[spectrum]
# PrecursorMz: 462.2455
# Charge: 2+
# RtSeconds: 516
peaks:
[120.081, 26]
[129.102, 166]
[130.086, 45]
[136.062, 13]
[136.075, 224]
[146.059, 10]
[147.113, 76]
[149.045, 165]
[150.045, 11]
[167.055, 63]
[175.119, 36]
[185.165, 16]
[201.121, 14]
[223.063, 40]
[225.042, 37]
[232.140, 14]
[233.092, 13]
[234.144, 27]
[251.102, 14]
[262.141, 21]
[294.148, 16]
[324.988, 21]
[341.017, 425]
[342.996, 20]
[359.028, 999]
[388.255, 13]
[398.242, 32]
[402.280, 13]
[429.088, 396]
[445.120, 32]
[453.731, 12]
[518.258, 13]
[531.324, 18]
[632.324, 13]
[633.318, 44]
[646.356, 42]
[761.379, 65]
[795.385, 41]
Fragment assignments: 129.10 -> y_1-H2O, 130.09 -> y_1-NH3, 136.08 -> Imm-Y, 147.11 -> y_1, 201.12 -> y_2-NH3, 388.26 -> y_4, 453.73 -> p-NH3^2+, 632.32 -> y_6, 795.39 -> y_7
What it could be: {"KYEDLGAK": "highly likely, 90%"}
Modifications: none | Matched intensity: 19% | Bonds covered: 4 of 7

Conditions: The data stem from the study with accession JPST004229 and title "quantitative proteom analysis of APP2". The sample comes from Arabidopsis thaliana. The protease here was trypsin. Acquired on Orbitrap Exploris 480 with HCD.